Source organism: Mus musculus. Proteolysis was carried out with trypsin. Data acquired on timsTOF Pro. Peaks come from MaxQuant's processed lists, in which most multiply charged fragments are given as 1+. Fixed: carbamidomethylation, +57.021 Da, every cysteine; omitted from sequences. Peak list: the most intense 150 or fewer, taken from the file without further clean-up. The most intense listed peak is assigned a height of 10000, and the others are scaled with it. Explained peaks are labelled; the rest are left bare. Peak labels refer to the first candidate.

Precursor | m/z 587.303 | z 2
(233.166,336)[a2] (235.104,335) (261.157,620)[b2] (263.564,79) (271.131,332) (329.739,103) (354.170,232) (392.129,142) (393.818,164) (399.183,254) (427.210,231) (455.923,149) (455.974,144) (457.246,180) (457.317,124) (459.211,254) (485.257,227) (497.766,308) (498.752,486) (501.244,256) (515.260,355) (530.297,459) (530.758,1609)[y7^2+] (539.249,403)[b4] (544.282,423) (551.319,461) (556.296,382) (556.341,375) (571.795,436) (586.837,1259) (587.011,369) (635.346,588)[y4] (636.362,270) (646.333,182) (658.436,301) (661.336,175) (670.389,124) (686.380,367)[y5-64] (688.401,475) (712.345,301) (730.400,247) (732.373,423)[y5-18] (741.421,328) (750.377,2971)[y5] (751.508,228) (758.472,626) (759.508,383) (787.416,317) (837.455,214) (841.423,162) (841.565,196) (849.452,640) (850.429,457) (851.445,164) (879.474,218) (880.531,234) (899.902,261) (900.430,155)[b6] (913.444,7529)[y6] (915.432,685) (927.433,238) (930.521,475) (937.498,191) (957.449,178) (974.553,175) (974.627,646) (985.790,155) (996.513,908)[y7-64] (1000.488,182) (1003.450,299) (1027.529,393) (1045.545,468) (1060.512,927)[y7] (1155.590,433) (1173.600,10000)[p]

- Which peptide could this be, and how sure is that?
  IFYDM(ox)K(hib)VR
Est. probability: 90%

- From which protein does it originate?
  Destrin (Dstn, Q9R0P5), residues 14 to 21.